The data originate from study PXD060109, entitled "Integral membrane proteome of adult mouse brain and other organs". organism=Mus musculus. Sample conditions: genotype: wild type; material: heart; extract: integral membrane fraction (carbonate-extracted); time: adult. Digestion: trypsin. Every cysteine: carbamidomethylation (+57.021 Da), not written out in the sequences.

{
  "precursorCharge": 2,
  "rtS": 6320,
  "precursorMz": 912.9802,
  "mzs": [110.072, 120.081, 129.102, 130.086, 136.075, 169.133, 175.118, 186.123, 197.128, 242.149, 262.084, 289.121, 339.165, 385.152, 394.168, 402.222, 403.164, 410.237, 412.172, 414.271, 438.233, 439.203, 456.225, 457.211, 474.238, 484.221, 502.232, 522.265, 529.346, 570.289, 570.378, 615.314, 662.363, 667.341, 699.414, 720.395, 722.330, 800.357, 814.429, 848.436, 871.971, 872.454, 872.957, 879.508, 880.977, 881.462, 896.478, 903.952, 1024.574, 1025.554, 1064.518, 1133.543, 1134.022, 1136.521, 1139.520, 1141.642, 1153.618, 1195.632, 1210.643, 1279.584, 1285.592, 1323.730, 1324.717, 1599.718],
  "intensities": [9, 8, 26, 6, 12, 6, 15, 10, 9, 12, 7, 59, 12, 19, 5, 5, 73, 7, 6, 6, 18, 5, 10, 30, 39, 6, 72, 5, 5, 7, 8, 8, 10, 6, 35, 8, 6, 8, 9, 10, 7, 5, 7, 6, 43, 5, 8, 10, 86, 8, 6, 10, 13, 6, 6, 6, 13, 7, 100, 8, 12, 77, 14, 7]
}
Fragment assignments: y(1)-H2O 129.10, y(1)-NH3 130.09, M(ox)N internal 262.08, b(2) 289.12, b(3)-CH4SO 339.17, b(3)-H2O 385.15, b(3) 403.16, y(4) 414.27, b(4)-CH4SO 438.23, a(4) 474.24, b(4)-H2O 484.22, b(4) 502.23, y(5) 570.38, b(5) 615.31, y(12)++ 662.36, y(6) 699.41, p-CH4SO++ 880.98, y(9) 1024.57, y(10) 1153.62, y(11) 1210.64, y(12) 1323.73
Best hit: (fo)-IM(ox)NVIGEPIDERGPIK
Confidence: 0.85
Mods: formylation on the N-terminus and oxidation on M2 | Intensity explained: 66% | Backbone bonds with an ion: 9 of 15 | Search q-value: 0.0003 | Protein: ATP synthase F(1) complex catalytic subunit beta, mitochondrial (Atp5f1b, P56480) | Location: 144-159 | Organism: Mus musculus | Neutral mass: 1823.946 Da